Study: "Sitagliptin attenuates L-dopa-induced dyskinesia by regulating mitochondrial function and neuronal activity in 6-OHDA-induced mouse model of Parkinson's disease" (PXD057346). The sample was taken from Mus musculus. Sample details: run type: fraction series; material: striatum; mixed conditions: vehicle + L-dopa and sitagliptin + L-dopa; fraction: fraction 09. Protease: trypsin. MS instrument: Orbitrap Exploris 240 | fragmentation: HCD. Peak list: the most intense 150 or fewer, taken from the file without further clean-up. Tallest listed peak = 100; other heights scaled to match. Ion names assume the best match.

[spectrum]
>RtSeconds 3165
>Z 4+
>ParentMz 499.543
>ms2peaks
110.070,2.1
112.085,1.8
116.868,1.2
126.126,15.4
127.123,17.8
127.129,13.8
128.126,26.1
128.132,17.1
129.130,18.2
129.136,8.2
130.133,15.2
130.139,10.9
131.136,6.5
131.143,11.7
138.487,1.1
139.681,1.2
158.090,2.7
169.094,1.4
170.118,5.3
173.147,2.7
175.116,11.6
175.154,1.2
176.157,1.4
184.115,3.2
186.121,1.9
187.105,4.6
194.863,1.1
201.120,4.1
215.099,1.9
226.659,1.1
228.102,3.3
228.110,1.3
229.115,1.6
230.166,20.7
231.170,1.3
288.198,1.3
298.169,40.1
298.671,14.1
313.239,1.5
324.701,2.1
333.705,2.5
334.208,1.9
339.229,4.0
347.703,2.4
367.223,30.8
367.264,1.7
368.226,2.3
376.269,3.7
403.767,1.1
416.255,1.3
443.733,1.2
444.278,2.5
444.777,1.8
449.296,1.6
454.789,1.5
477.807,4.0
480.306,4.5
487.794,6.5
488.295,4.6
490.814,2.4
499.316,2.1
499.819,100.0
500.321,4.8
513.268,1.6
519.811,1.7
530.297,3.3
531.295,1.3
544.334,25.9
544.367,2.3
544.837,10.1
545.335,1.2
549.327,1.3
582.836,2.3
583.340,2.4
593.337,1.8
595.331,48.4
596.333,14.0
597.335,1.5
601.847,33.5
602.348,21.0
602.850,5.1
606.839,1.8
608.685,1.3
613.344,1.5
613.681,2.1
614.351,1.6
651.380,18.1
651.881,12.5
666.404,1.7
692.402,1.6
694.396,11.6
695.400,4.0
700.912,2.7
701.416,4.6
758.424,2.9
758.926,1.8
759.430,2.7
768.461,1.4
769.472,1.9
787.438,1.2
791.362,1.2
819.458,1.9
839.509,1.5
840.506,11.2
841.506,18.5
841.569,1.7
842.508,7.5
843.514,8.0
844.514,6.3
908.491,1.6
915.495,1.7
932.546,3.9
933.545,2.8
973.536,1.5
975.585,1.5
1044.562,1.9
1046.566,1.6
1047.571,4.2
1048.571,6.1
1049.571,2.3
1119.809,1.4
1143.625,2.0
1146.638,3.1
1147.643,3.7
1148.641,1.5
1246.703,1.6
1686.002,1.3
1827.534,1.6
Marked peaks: y1 +R = 175.116, y2 +I = 288.198, y3 +Q = 416.255, y4 +N = 530.297, y5^2 +K[TMT6plex] = 444.278, y6^2 +S = 487.794, y7^2 +L = 544.334, y8^2 +D = 601.847, y9^2 +V = 651.380, y10^2 +V = 700.912, y11^2 +D = 758.424, b1 +[TMT6plex]-H = 367.223, b1^2 = 184.115, b2 +L = 480.306, b3 +D = 595.331, b3^2 = 298.169, b4 +V = 694.396, b4^2 = 347.703, b6 +VD = 908.491, y1-17 = 158.090, y4-17 = 513.268, y8-17^2 = 593.337, y10-17^2 = 692.402, a1 = 339.229, a4 = 666.404, int DV-28 = 187.105, int LS = 201.120, int DV = 215.099, int LD = 229.115, imm. H = 110.070, imm. R-17 = 112.085, tag ion = 230.166, reporter = 126.126, reporter = 127.123, reporter = 127.129, reporter = 128.126, reporter = 128.132, reporter = 129.130, reporter = 129.136, reporter = 130.133, reporter = 130.139, reporter = 131.136, reporter = 131.143, tag ion M+1 = 231.170, b3^2 M+1 = 298.671, b1 M+1 = 368.226, y5^2 M+1 = 444.777, y6^2 M+1 = 488.295, y4 M+1 = 531.295, y7^2 M+1 = 544.837, y7^2 M+2 = 545.335, b3 M+1 = 596.333, b3 M+2 = 597.335, y8^2 M+1 = 602.348, y8^2 M+2 = 602.850, y9^2 M+1 = 651.881, b4 M+1 = 695.400, y10^2 M+1 = 701.416, y11^2 M+1 = 758.926, y11^2 M+2 = 759.430
Candidate peptides: {"[TMT6plex]-HLDVVDLSK[TMT6plex]NQIR": 0.99}
Modifications: a TMT 6/10/11-plex tag on the N-terminus and a TMT 6/10/11-plex tag on K9
Formula: C82[13C]8H153N23[15N]2O25
Calculated mass: 1994.1679 Da
Share of listed intensity explained: 67%
Cleavages seen: 12 of 12
Observed mass: 1994.143 Da